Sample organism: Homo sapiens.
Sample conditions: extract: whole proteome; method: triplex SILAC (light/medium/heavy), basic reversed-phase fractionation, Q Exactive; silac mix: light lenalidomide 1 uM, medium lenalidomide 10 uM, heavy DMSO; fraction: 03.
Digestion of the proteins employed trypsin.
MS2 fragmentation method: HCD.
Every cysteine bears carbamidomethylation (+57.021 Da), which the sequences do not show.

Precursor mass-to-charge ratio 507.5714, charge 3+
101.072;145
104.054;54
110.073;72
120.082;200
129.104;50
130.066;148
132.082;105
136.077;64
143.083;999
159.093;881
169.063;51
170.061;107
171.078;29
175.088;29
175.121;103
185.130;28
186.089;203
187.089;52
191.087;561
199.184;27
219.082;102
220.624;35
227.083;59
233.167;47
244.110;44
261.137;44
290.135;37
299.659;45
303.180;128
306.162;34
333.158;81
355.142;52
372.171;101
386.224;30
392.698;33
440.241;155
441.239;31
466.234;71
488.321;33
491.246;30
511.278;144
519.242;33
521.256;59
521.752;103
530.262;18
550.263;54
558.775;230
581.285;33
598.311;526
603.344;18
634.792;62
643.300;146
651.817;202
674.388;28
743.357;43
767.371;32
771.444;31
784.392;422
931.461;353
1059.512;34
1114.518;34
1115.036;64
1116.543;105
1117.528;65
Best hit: SMWGQFWSAHQR, high, 99%
Modifications: none | Formula: C69H93N21O17S | Bond coverage: 10 of 11 | Protein match: Protein strawberry notch homolog 1 (SBNO1, A3KN83) | Neutral mass: 1519.692 Da
Ions assigned: 175.121 = y1 +R | 303.180 = y2 +Q | 440.241 = y3 +H | 220.624 = y3(2+) | 511.278 = y4 +A | 598.311 = y5 +S | 299.659 = y5(2+) | 784.392 = y6 +W | 392.698 = y6(2+) | 931.461 = y7 +F | 466.234 = y7(2+) | 1059.512 = y8 +Q | 530.262 = y8(2+) | 1116.543 = y9 +G | 558.775 = y9(2+) | 651.817 = y10(2+) +W | 219.082 = b2 +SM | 581.285 = y5-NH3 | 767.371 = y6-NH3 | 521.256 = y8-H2O(2+) | 521.752 = y8-NH3(2+) | 550.263 = y9-NH3(2+) | 643.300 = y10-NH3(2+) | 191.087 = a2 | 186.089 = int. GQ | 244.110 = int. WG | 333.158 = int. GQF | 372.171 = int. WGQ | 519.242 = int. WGQF | 101.072 = Q immonium | 104.054 = M immonium | 110.073 = H immonium | 120.082 = F immonium | 159.093 = W immonium